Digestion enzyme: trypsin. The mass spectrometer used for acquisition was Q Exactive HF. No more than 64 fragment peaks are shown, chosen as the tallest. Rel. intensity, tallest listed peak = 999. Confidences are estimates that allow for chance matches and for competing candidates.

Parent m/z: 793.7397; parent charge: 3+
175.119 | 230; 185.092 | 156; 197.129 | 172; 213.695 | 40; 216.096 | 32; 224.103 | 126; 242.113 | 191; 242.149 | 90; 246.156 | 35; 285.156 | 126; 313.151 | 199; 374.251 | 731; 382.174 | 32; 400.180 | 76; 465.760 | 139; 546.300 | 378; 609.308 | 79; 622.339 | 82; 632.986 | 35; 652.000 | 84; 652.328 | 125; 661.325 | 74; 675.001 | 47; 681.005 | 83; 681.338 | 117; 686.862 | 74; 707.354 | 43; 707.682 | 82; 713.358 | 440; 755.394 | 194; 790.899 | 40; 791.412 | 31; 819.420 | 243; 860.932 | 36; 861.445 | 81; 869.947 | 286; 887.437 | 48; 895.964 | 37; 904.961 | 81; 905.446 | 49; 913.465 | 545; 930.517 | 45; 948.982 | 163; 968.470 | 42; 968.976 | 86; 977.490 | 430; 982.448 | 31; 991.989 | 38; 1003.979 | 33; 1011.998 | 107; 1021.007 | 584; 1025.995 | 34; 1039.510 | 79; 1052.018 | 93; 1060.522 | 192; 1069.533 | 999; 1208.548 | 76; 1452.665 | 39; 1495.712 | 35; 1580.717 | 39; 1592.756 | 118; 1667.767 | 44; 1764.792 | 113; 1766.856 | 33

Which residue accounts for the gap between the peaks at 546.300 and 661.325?
The match is aspartate (D): gap 115.025, residue mass 115.027.

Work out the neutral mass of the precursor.
Neutral mass: 2378.197 Da; formula: (m/z − 1.00728) × 3.

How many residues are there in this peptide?
24 residues long.

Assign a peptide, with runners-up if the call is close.
AAVPSGASTGAHEAIELRDGDKAR
Certainty: 99%
Lower-ranked matches: none in contention

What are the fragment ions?
* 175.119 = y1
* 246.156 = y2
* 374.251 = y3
* 546.300 = y5
* 661.325 = y6
* 930.517 = y8
* 465.760 = y8^2
* 622.339 = y11^2
* 686.862 = y12^2
* 755.394 = y13^2
* 790.899 = y14^2
* 819.420 = y15^2
* 869.947 = y16^2
* 913.465 = y17^2
* 948.982 = y18^2
* 977.490 = y19^2
* 1021.007 = y20^2
* 1069.533 = y21^2
* 713.358 = y21^3
* 242.149 = b3
* 860.932 = y16-H2O^2
* 968.976 = y19-NH3^2
* 1011.998 = y20-H2O^2
* 1060.522 = y21-H2O^2
* 185.092 = internal PS
* 197.129 = internal VP
* 216.096 = internal SGA
* 224.103 = internal PSG-H2O
* 242.113 = internal PSG
* 313.151 = internal PSGA
* 400.180 = internal PSGAS